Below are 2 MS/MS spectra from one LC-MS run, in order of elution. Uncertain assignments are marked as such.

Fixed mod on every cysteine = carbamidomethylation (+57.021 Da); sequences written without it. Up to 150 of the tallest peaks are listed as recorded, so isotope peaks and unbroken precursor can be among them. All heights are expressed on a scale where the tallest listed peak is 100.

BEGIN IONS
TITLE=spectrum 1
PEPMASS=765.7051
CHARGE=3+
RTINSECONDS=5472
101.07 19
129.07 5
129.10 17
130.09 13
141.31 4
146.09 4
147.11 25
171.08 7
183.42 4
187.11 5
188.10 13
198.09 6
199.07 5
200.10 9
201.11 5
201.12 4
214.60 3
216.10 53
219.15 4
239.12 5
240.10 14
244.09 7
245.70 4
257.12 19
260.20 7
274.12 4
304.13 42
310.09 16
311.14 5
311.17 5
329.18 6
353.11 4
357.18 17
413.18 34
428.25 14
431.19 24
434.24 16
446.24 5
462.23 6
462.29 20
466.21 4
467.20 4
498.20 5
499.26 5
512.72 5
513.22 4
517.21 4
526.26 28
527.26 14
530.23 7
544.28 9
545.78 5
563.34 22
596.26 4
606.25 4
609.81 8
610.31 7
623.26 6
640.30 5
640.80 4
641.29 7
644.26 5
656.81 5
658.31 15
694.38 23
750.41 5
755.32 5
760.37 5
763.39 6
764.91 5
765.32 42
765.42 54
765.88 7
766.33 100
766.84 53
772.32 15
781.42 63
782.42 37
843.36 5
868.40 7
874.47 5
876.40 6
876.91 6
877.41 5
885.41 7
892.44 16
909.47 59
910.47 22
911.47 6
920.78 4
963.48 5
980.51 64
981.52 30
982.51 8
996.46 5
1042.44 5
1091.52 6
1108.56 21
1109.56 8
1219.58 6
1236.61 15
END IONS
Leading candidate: NTNTINN(+0.98)GTQQQAQSMTTTIK (80%); alternatively NTNTINNGTQ(+0.98)QQAQSMTTTIK (10%)
The peaks do not settle the modification site.
From protein: Probable ATP-dependent RNA helicase DDX6 (DDX6, P26196)
Fragment matches (top candidate): immonium Q = 101.07; y(1)-18 = 129.10; y(1)-17 = 130.09; y(1) = 147.11; a(2) = 188.10; b(2)-18 = 198.09; b(2)-17 = 199.07; int(QA) = 200.10; b(2) = 216.10; int(QQ) = 257.12; y(2) = 260.20; int(NTI-18) = 311.17; int(NTI) = 329.18; b(4)-18 = 413.18; b(4) = 431.19; y(8)-18^2+ = 446.24; y(4) = 462.29; b(5)-18 = 526.26; b(5) = 544.28; y(10)-18^2+ = 545.78; y(5) = 563.34; y(11)-18^2+ = 609.81; y(11)-18^2+ M+1 = 610.31; b(6)-18 = 640.30; b(6)-17 = 641.29; b(6) = 658.31; y(6) = 694.38; b(7)-18 = 755.32; y(7)-18 = 763.39; y(7) = 781.42; y(7) M+1 = 782.42; y(16)^2+ = 876.40; y(16)^2+ M+1 = 876.91; y(16)^2+ M+2 = 877.41; y(8)-17 = 892.44; y(8) = 909.47; y(8) M+1 = 910.47; y(8) M+2 = 911.47; y(9)-17 = 963.48; y(9) = 980.51; y(9) M+1 = 981.52; b(10)-17 = 1042.44; y(10)-17 = 1091.52; y(10) = 1108.56; y(10) M+1 = 1109.56; y(11)-17 = 1219.58; y(11) = 1236.61

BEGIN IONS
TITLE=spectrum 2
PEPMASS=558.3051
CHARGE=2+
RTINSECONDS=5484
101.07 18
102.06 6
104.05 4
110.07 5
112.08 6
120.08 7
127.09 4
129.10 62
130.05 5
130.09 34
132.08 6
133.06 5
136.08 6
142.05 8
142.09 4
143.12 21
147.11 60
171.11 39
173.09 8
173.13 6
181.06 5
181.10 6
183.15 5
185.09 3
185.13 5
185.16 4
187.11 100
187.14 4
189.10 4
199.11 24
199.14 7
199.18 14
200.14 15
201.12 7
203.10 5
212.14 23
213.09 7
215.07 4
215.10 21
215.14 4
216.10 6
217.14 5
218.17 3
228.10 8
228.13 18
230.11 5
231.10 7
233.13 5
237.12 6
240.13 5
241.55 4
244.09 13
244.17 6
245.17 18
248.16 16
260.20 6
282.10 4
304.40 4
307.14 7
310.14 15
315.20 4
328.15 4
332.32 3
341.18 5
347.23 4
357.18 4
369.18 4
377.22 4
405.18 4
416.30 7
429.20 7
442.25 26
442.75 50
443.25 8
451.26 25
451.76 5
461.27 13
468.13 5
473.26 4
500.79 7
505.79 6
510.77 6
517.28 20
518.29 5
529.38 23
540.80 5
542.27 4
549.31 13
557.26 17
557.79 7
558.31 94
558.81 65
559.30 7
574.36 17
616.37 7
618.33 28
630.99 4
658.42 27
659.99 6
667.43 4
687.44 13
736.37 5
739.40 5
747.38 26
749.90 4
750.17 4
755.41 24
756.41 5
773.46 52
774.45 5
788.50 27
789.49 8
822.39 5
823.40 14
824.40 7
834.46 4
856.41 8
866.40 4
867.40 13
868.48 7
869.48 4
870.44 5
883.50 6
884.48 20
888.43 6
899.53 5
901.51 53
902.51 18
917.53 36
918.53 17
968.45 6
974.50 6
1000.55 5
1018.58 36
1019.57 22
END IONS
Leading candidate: DVQDELRIK (90%)
From protein: Structural maintenance of chromosomes protein 2 (SMC2, O95347)
Fragment matches: immonium Q = 101.07; immonium E = 102.06; y(1)-18 = 129.10; y(1)-17 = 130.09; y(1) = 147.11; a(2) = 187.11; b(2) = 215.10; y(2) = 260.20; y(3) = 416.30; y(7)-18^2+ = 442.25; y(7)-17^2+ = 442.75; y(7)-17^2+ M+1 = 443.25; y(7)^2+ = 451.26; y(8)^2+ = 500.79; y(4) = 529.38; precursor-18^2+ = 549.31; y(5) = 658.42; y(6) = 773.46; b(7) = 856.41; y(7)-18 = 883.50; y(7)-17 = 884.48; y(7) = 901.51; y(7) M+1 = 902.51

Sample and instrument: Species: Homo sapiens. The sample: material: colorectal tissue, microdissected cells (FFPE); clinical group: cancer. Peptides were produced with trypsin as the protease. Note that fragmentation was by HCD.